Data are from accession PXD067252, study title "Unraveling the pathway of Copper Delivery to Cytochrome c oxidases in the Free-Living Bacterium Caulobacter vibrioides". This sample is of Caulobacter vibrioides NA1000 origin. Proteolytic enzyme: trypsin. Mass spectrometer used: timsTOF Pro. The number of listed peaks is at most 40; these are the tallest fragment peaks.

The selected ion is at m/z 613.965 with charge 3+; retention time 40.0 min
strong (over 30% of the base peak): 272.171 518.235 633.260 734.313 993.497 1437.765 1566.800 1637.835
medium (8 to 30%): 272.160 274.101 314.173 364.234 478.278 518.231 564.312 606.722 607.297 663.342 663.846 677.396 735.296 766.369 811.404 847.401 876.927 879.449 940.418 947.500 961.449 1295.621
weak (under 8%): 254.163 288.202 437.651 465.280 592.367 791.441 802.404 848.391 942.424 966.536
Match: SDAELLHLNLTDMDPR, 99%
Modifications: none; Chemical formula: C77H126N22O28S; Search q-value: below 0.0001; Protein match: histidine kinase (CCNA_01352, A0A0H3C728); Position in protein: 371-386
Peak identities: 272.171 y2; 518.235 y4; 633.260 y5; 734.313 y6; 847.401 y7; 961.449 y8; 1437.765 y12; 1566.800 y13; 1637.835 y14; 876.927 y15++; 274.101 b3; 766.369 b7; 879.449 b8; 993.497 b9; 314.173 int. AEL; 364.234 int. LLH; 478.278 int. LHLN